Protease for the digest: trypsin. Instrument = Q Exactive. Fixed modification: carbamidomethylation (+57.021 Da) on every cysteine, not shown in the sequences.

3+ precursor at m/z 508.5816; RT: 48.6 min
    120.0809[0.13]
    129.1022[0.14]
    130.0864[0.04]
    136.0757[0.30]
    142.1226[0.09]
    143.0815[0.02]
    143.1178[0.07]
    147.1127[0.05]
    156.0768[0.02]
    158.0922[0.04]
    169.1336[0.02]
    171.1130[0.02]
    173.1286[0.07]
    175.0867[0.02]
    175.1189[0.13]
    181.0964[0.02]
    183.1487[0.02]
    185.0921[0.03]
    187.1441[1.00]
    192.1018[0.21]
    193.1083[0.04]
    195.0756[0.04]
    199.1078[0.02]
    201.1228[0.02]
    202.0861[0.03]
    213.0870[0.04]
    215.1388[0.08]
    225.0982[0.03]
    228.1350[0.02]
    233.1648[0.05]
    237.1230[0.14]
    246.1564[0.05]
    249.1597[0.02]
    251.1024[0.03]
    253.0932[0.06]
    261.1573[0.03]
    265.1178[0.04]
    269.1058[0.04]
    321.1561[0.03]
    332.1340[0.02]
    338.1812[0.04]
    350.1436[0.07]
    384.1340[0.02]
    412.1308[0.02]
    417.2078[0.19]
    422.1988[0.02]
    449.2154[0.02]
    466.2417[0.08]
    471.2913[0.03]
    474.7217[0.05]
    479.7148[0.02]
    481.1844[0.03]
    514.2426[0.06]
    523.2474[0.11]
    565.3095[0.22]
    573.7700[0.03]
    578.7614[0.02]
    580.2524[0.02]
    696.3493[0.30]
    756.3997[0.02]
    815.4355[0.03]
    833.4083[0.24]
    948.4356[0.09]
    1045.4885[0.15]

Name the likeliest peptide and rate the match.
1) TIYTPDHMVQYR (99%)

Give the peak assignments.
136.0757 is Y immonium; 158.0922 is y1-NH3; 171.1130 is TP-CO internal; 175.1189 is y1; 181.0964 is TP-H2O internal; 185.0921 is PD-CO internal; 187.1441 is a2; 199.1078 is TP internal; 213.0870 is PD internal; 215.1388 is b2; 225.0982 is DH-CO internal; 228.1350 is VQ internal; 237.1230 is YT-CO internal; 253.0932 is DH internal; 265.1178 is YT internal; 269.1058 is HM internal; 321.1561 is y2-NH3; 338.1812 is y2; 350.1436 is PDH internal; 384.1340 is DHM internal; 417.2078 is y6++; 449.2154 is y3-NH3; 466.2417 is y3; 474.7217 is y7++; 481.1844 is PDHM internal; 514.2426 is y8-H2O++; 523.2474 is y8++; 565.3095 is y4; 573.7700 is y9++; 580.2524 is PDHMV internal; 696.3493 is y5; 833.4083 is y6; 948.4356 is y7; 1045.4885 is y8